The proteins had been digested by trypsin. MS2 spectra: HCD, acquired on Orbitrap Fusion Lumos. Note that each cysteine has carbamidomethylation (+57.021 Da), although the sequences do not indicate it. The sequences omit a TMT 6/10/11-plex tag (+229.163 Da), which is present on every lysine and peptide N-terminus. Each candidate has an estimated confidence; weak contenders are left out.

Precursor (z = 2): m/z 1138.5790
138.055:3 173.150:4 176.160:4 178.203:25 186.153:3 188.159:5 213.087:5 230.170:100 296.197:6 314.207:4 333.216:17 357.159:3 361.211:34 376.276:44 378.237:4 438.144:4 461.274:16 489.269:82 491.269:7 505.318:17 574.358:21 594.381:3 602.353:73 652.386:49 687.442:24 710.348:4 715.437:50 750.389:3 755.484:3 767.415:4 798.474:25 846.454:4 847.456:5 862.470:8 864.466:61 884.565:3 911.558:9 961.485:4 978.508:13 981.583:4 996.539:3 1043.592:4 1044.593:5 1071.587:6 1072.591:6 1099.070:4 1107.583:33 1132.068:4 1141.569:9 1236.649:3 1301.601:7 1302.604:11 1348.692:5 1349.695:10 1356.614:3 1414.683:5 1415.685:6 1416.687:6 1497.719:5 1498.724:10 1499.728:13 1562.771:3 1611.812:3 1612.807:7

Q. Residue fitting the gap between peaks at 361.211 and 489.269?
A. The difference is 128.058, which corresponds to glutamine (Q), residue mass 128.059.

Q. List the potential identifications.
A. MQLIM(ox)LCYNPDFEK [99%]

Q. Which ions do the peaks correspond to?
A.
internal PD: 213.087
intact tag: 230.170
a1: 333.216
b1: 361.211
y1: 376.276
internal CYN: 438.144
a2: 461.274
b2: 489.269
y2: 505.318
a3: 574.358
b3: 602.353
y3: 652.386
a4: 687.442
b4: 715.437
y4-NH3: 750.389
y4: 767.415
b5-CH4SO: 798.474
y5-H2O: 846.454
b5: 862.470
y5: 864.466
b6-CH4SO: 911.558
y6-NH3: 961.485
y6: 978.508
b7-CH4SO: 1071.587
b7-CH4SO M+1: 1072.591
y7: 1141.569
y8: 1301.601
y8 M+1: 1302.604
b9-CH4SO: 1348.692
y9: 1414.683
y9 M+1: 1415.685
y9 M+2: 1416.687
y10-CH4SO: 1497.719

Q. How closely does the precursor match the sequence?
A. The calculated m/z equals 1138.5801; accordingly, the error equals -1.0 ppm.

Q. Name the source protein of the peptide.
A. Glutathione S-transferase Mu 1 (Gstm1, P10649), residues 109 to 122.

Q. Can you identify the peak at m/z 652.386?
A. The peak at m/z 652.386 belongs to y3, i.e. the last 3 residues (FEK), charge 1+.